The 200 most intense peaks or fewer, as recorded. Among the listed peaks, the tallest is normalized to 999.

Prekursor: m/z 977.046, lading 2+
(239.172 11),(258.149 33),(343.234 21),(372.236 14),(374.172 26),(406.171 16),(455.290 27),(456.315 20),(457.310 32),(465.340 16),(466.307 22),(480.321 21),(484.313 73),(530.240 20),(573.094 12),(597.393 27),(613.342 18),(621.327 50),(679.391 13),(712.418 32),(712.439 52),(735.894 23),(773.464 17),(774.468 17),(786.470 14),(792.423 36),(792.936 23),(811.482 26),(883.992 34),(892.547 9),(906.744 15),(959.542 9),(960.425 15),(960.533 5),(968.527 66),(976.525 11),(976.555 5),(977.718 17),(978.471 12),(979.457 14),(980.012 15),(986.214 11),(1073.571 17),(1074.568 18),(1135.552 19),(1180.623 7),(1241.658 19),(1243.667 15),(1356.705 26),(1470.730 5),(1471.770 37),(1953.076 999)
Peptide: SVAIILDPANADGSVGAVKR
Assignment confidence: 0.90
Modified residues: none; Measured neutral mass: 1952.077 Da
Assignments: 1953.076 (precursor) | 484.313 (b5) | 968.527 (precursor-17(2+)) | 621.327 (y13(2+)) | 883.992 (y18(2+)) | 258.149 (b3) | 712.418 (b7) | 455.290 (int(IILD)) | 597.393 (b6) | 1356.705 (y14) | 466.307 (b5-18) | 1241.658 (y13) | 1074.568 (y11 M+1) | 1073.571 (y11) | 773.464 (y8) | 774.468 (y8 M+1) | 959.542 (y10) | 1180.623 (b12)

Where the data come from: Species: Brucella abortus. Cells lysed with DDM buffer and sonicated; avidin blocking; MpcA-StrepTag affinity purification on MagStrep XT beads; FASP tryptic digestion; LC-MS/MS on a timsTOF Pro. Conditions of this sample: material: cell lysate; extract: Strep-tag affinity pull-down of MpcA (MagStrep XT beads). Digestion: trypsin. Note that the instrument was timsTOF Pro.